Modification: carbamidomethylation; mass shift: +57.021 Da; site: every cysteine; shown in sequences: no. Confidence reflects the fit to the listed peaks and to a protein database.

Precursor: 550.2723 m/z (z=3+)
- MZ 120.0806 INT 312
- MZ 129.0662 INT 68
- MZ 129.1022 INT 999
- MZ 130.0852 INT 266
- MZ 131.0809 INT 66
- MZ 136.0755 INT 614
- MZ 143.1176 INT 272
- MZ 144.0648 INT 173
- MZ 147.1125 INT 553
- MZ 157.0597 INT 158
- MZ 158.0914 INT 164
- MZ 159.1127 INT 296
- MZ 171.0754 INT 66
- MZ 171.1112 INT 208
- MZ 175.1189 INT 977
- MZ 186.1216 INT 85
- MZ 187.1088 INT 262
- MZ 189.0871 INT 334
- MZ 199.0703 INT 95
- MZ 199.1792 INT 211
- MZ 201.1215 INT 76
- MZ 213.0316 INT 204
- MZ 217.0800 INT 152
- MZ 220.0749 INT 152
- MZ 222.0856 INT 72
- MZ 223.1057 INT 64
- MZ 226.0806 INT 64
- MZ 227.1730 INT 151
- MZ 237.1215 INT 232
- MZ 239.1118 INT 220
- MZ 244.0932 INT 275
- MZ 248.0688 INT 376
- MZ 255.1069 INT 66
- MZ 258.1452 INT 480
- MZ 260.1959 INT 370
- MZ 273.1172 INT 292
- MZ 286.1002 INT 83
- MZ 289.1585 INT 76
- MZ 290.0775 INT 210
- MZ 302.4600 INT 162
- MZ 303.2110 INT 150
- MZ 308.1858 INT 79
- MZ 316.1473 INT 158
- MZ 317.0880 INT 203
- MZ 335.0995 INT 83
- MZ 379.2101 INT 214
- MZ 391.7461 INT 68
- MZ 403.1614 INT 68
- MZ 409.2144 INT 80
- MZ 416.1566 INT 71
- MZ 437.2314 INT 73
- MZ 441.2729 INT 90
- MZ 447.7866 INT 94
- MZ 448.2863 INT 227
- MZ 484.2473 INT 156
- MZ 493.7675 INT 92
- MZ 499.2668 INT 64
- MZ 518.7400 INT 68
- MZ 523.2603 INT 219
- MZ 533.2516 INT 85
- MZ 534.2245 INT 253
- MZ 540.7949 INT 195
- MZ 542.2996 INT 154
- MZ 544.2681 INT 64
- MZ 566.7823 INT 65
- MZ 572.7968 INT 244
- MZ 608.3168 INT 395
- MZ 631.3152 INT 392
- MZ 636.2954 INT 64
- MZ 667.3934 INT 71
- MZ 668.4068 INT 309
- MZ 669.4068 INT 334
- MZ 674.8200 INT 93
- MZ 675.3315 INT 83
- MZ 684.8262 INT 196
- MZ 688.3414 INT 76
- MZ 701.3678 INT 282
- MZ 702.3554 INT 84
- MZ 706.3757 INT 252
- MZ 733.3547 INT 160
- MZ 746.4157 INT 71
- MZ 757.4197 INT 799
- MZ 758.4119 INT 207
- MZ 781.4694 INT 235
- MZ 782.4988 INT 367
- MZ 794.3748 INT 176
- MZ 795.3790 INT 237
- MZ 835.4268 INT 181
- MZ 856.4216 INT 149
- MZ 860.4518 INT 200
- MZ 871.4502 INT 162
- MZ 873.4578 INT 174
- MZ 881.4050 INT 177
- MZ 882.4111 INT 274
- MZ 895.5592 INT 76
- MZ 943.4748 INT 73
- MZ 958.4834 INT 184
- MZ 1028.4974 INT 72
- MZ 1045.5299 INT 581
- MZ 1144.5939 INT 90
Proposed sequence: SCSVAVSSNPEEVRK 99%
Precursor mass error: +3.9 ppm
Bonds covered: 10 of 14
Stretches of unproven order: S1-C2, P10-V13
Marked peaks: 129.1022 = y1-H2O | 130.0852 = y1-NH3 | 147.1125 = y1 | 220.0749 = a2 | 248.0688 = b2 | 258.1452 = internal-SVA | 303.2110 = y2 | 317.0880 = b3-H2O | 335.0995 = b3 | 379.2101 = y6++ | 416.1566 = b4-H2O | 523.2603 = y9++ | 544.2681 = precursor-H2O+++ | 572.7968 = y10++ | 608.3168 = y11++ | 701.3678 = y13++ | 757.4197 = y6 | 871.4502 = y7 | 958.4834 = y8 | 1028.4974 = y9-NH3 | 1045.5299 = y9 | 1144.5939 = y10

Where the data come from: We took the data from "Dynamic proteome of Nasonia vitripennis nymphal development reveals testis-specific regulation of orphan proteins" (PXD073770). Organism of origin: Nasonia vitripennis. Protease for the digest: trypsin. Acquisition instrument: Q Exactive HF.